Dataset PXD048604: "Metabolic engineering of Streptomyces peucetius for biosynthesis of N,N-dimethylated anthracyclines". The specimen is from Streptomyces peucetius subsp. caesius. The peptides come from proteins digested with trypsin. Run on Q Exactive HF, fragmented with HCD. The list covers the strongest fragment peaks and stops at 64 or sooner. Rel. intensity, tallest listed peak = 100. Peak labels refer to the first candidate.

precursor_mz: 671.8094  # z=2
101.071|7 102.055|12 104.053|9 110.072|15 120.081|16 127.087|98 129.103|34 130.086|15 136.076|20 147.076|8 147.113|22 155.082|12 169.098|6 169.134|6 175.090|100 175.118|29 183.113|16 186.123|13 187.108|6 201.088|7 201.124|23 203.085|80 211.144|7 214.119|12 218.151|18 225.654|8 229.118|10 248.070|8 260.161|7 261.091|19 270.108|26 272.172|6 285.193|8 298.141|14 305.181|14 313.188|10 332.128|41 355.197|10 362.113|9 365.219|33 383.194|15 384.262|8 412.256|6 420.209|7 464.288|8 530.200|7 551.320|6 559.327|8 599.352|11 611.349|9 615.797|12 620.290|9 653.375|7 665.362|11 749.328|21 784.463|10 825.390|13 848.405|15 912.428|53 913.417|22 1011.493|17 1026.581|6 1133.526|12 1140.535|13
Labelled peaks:
y(1): 147.11
y(2): 218.15
y(3): 365.22
y(4): 464.29
y(5): 551.32
y(6): 665.36
y(7): 825.39
y(8): 912.43
y(9): 1011.49
y(10): 1140.54
b(2): 203.09
b(3): 332.13
y(1)-18: 129.10
y(1)-17: 130.09
y(2)-17: 201.12
a(2): 175.09
internal-VS-18: 169.10
internal-VS: 187.11
internal-EV: 229.12
internal-SC(+57.02): 248.07
internal-ME: 261.09
internal-SC(+57.02)N: 362.11
imm E: 102.06
imm M: 104.05
imm F: 120.08
Leading candidate: AMEVSC(+57.02)NSVFAK
Match confidence: 0.99
Modified residues: carbamidomethylation on C6
Elemental formula: C56H91N15O19S2
Theoretical neutral mass: 1341.6057 Da
Precursor error: -1.1 ppm
Cleavages seen: 10 of 11
Protein: Penicillin-binding transpeptidase domain-containing protein (OGH68_18770, A0ABY6I9C5)